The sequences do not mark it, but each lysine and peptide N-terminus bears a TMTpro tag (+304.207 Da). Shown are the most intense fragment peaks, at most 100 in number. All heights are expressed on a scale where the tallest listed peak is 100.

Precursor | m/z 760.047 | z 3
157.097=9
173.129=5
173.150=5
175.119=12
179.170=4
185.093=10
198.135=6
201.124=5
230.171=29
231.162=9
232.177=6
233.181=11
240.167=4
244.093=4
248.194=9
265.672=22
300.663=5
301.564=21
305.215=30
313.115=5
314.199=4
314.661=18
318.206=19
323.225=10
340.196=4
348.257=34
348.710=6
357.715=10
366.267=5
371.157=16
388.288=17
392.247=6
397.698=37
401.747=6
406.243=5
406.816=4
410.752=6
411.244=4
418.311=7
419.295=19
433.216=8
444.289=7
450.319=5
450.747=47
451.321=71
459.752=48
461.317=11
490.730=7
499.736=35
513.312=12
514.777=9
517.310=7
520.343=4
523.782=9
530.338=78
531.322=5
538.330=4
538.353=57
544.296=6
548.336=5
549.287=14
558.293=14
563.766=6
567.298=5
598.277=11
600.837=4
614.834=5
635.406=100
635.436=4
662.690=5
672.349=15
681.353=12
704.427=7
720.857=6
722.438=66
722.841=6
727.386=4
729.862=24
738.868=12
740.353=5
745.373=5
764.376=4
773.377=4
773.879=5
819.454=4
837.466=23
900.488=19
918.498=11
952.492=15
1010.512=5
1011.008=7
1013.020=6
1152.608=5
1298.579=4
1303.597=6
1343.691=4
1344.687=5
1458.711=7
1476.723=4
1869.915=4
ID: RS[+79.9663]PSADQSLDDSPSK
Estimated probability: 0.99
Also possible: none close
Modifications: phosphorylation on S2
Elemental formula: C79[13C]14H155N22[15N]4O37P
Monoisotopic mass: 2277.1135 Da
Residues the ladder does not order: P3-D6, S8-L9
Ion assignments: [(157.097, "int PS-CO"), (173.129, "int SL-CO"), (185.093, "int PS"), (201.124, "int SL"), (231.162, "b1++"), (244.093, "int DQ"), (265.672, "b2-H3PO4++"), (305.215, "tag ion"), (314.199, "b3-H3PO4++"), (314.661, "b2++"), (318.206, "y3++"), (357.715, "b4-H3PO4++"), (371.157, "int PSAD"), (397.698, "b4-H2O++"), (433.216, "b5-H2O++"), (450.747, "b6-H3PO4++"), (451.321, "y1"), (461.317, "b1"), (490.730, "b6-H2O++"), (499.736, "b6++"), (514.777, "b7-H3PO4++"), (520.343, "y2-H2O"), (530.338, "b2-H3PO4"), (538.353, "y2"), (558.293, "b8-H3PO4++"), (563.766, "b7++"), (598.277, "b8-H2O++"), (614.834, "b9-H3PO4++"), (635.406, "y3"), (672.349, "b10-H3PO4++"), (704.427, "y4-H2O"), (722.438, "y4"), (727.386, "p-H3PO4+++"), (729.862, "b11-H3PO4++"), (773.377, "b12-H3PO4++"), (773.879, "b12-H3PO4++ isotope"), (819.454, "y5-H2O"), (837.466, "y5"), (900.488, "b6-H3PO4"), (952.492, "y6"), (1152.608, "y8"), (1343.691, "b10-H3PO4"), (1344.687, "b10-H3PO4 isotope"), (1458.711, "b11-H3PO4")]

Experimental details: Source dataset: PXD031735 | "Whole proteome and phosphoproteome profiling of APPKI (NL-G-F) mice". Species sampled: Mus musculus. Recorded for this sample: material: brain. The sample was digested using trypsin. Tandem mass spectra were obtained on Q Exactive HF by means of HCD fragmentation.